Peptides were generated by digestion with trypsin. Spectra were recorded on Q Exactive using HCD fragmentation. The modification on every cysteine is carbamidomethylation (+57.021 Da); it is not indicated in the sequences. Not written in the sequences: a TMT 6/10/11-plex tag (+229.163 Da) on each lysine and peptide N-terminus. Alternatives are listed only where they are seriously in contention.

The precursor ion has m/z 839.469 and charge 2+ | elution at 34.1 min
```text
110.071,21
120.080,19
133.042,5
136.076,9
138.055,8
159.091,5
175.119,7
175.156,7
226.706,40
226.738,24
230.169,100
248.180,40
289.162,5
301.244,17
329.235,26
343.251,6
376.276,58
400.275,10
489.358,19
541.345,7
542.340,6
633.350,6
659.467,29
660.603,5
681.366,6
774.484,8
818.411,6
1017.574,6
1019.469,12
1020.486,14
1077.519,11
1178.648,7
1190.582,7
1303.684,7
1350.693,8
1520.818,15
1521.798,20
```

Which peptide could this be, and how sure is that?
VATCGWDGLIK
Match confidence: very strong, 99%
Other contenders: none close

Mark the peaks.
376.276: y1; 489.358: y2; 659.467: y4; 774.484: y5; 1017.574: y7; 329.235: b1; 400.275: b2; 1019.469: b7; 301.244: a1; 133.042: imm(C(cam)); 159.091: imm(W); 230.169: tag ion; 1020.486: b7 iso1

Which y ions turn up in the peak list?
y1, y2, y4, y5 and y7.

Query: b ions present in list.
b1, b2 and b7.

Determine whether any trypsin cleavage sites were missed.
Count: 0.

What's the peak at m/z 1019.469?
The signal at m/z 1019.469 is annotated b7: the first 7 residues (VATCGWD), charge 1+.